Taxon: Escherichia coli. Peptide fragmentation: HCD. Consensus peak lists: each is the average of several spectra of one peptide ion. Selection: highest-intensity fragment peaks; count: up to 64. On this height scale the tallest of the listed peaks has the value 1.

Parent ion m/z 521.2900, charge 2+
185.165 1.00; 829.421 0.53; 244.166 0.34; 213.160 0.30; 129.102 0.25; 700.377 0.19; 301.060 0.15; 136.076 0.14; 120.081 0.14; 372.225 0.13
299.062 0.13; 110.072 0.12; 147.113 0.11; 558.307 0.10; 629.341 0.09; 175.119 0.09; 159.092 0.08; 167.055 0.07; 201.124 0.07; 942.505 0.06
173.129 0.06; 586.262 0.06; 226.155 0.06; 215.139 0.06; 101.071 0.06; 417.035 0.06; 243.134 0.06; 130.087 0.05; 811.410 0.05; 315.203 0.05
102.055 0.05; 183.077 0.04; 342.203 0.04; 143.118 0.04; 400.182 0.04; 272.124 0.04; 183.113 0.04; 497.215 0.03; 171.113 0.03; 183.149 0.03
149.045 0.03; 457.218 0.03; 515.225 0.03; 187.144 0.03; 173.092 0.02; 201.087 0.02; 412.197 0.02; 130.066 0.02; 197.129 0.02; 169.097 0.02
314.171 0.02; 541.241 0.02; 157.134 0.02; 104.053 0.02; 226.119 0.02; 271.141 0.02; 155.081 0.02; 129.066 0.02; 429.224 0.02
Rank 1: VIEAAWGAPK
Probability correct: 0.99
PTMs: none
Intensity explained: 71%
Bonds covered: 9 of 9
Protein match: Thiosulfate sulfurtransferase YnjE (ynjE, P78067)
Assignments: 101.07 [internal GA-CO] | 102.06 [immonium E] | 129.07 [internal GA] | 129.10 [y1-H2O] | 130.09 [y1-NH3] | 147.11 [y1] | 159.09 [immonium W] | 169.10 [internal AP] | 173.09 [internal EA-CO] | 183.08 [internal EA-H2O] | 185.17 [a2] | 201.09 [internal EA] | 213.16 [b2] | 215.14 [internal IE-CO] | 226.12 [internal GAP] | 226.16 [y2-H2O] | 243.13 [internal IE] | 244.17 [y2] | 271.14 [y5-NH3²⁺] | 272.12 [internal EAA] | 314.17 [internal IEA] | 315.20 [y3] | 342.20 [b3] | 372.23 [y4] | 412.20 [internal WGAP] | 558.31 [y5] | 629.34 [y6] | 700.38 [y7] | 811.41 [y8-H2O] | 829.42 [y8] | 942.51 [y9]